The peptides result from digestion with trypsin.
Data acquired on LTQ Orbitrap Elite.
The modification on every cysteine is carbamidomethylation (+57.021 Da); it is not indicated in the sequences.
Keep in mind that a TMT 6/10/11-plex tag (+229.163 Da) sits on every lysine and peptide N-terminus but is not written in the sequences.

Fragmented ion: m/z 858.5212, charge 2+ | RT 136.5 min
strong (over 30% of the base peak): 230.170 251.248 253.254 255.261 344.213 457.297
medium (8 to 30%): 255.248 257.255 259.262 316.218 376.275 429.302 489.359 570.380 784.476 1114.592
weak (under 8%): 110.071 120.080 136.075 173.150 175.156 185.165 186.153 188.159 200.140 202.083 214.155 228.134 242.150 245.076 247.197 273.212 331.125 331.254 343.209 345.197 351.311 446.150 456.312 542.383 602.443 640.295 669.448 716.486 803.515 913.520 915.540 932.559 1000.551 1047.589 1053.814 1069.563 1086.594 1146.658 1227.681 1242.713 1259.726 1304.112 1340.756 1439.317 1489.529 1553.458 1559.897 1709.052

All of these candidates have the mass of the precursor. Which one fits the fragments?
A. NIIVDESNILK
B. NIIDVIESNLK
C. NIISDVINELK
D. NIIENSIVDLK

The answer is A. Matched b and y ions by option: 18 for A, 11 for B, 9 for C and 9 for D.

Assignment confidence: 99%
Annotated peaks:
200.140 → int NI-CO
202.083 → int SN
228.134 → int NI
230.170 → cleaved tag
245.076 → int DE
316.218 → a1
331.125 → int ESN
344.213 → b1
376.275 → y1
429.302 → a2
446.150 → int DESN
457.297 → b2
489.359 → y2
542.383 → a3
570.380 → b3
602.443 → y3
669.448 → b4
716.486 → y4
784.476 → b5
803.515 → y5
913.520 → b6
915.540 → y6-NH3
932.559 → y6
1000.551 → b7
1047.589 → y7
1086.594 → a8
1114.592 → b8
1146.658 → y8
1227.681 → b9
1242.713 → y9-NH3
1340.756 → b10